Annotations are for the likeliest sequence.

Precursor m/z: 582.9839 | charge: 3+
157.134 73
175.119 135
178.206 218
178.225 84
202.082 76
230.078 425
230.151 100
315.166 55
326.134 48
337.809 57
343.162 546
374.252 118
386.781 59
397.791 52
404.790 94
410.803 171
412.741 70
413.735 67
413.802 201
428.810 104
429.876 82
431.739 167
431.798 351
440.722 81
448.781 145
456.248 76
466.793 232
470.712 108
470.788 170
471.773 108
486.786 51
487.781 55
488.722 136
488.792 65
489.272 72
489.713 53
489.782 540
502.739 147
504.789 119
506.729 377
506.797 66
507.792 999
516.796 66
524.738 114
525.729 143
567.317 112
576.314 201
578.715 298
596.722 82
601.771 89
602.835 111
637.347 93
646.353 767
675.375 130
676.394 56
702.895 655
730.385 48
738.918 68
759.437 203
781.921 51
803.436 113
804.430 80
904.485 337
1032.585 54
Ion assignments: 175.12: y1 +R; 374.25: y3 +AK; 489.27: y4 +D; 576.31: y5 +S; 675.38: y6 +V; 803.44: y7 +Q; 904.49: y8 +T; 1032.59: y9 +K; 516.80: y9++; 567.32: y10++ +T; 602.84: y11++ +A; 646.35: y12++ +S; 702.90: y13++ +I; 759.44: y14++ +L; 230.08: b2 +ND; 343.16: b3 +L; 456.25: b4 +I; 507.79: y9-H2O++; 637.35: y12-H2O++; 326.13: b3-NH3; 202.08: a2; 315.17: a3; 230.15: internal TK
First choice: NDLISATKTQVSDAKR - 99%
Modifications: none | Calculated mass: 1745.9272 Da | Precursor error: +1.5 ppm | Intensity explained: 51% | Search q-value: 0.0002 | Measured neutral mass: 1745.930 Da

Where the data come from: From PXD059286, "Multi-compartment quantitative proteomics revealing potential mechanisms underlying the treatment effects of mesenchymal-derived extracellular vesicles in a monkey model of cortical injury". Sample source (organism): Macaca mulatta. Sample conditions: material: depleted plasma; health: cortical injury of primary motor cortex; time: 14 days after injury (before second infusion). Cleavage enzyme: trypsin. Instrument used: Orbitrap Fusion Lumos. Fragmentation used: HCD.